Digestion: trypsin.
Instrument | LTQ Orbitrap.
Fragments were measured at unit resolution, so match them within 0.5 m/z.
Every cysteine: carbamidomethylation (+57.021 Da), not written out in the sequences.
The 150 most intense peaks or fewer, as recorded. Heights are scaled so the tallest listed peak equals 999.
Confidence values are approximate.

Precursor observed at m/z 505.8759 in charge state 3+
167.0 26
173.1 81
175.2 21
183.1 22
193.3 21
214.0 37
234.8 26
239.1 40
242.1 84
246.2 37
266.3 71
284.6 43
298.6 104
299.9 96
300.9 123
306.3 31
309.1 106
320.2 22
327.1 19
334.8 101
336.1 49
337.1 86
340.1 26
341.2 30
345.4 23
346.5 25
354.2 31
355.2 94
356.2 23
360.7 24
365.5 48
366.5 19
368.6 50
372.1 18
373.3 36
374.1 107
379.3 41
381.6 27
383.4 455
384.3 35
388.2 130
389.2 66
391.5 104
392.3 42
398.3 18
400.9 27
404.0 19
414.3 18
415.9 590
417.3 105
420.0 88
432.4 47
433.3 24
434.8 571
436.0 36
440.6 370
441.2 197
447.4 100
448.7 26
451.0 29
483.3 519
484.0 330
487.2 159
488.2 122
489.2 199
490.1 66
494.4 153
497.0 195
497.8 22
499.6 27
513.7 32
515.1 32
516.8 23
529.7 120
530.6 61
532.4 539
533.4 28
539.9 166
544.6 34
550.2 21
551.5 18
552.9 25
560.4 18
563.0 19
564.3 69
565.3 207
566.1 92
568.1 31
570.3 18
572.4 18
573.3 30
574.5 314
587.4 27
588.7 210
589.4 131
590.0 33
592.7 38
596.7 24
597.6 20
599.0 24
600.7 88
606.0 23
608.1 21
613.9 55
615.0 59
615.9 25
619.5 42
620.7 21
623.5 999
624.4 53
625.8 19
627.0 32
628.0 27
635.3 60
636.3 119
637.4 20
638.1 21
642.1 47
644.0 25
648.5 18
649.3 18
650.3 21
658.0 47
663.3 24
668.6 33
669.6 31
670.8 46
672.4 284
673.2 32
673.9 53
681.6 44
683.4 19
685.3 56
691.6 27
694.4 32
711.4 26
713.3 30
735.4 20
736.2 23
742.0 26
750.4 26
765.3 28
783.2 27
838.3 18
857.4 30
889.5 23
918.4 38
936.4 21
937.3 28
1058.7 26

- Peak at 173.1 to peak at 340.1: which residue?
  The observed gap, 167.0, agrees with the residue mass of serine (S) with phosphorylation, 167.0.

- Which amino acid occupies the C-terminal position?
  Lysine, K.

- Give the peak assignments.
  y3 +VHK (383.4), y6(2+) +GEV (334.8), y7(2+) +L (391.5), y9(2+) +DS[Phospho] (532.4), y10(2+) +L (588.7), y11(2+) +S[Phospho] (672.4), y12(3+) +D (487.2), b2 +GD (173.1), b3 +S[Phospho] (340.1), y9-98(2+) (483.3), y10-98(2+) (539.9), y11-98(2+) (623.5), b3-98 (242.1), b12-98(2+) (636.3), b4-98 or y9(3+) (355.2), b7-18(2+) or y11-98(3+) (415.9), y3 iso1 (384.3)

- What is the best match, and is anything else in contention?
  1. GDS[Phospho]LDS[Phospho]LGEVVHK | 99%

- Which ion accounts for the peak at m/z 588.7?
  The signal at m/z 588.7 is annotated y10(2+): the last 10 residues (LDSLGEVVHK), charge 2+.

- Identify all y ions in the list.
  y3, y6, y7, y9, y10, y11 and y12.

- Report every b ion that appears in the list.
  b2 and b3.